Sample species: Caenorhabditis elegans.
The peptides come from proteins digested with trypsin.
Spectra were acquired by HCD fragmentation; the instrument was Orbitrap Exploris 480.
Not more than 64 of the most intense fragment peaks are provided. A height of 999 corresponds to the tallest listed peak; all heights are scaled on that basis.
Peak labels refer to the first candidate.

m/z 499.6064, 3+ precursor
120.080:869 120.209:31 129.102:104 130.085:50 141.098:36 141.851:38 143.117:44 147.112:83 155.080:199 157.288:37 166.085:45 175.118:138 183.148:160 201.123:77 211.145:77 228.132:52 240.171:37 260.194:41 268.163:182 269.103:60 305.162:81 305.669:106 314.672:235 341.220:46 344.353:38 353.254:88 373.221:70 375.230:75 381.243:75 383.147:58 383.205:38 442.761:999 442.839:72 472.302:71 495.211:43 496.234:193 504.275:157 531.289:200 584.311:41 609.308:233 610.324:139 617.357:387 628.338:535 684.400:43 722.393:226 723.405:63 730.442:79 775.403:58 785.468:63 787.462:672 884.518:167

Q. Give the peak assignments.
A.
y(1) 175.118
y(3) 373.221
y(5) 531.289
y(6) 628.338
y(6)(2+) 314.672
y(7) 775.403
b(2) 269.103
b(3) 383.147
b(4) 496.234
b(5) 609.308
b(5)(2+) 305.162
b(6) 722.393
y(6)-H2O 610.324
y(6)-H2O(2+) 305.669
internal-PG 155.080
internal-NI 228.132
immonium F 120.080

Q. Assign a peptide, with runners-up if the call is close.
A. HMNILLFPGTPTR
Est. probability: 0.99
Could also be: none found

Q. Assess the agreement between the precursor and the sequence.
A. The calculated m/z is 499.6063, so the error is +0.3 ppm.

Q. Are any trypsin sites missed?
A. The peptide contains none.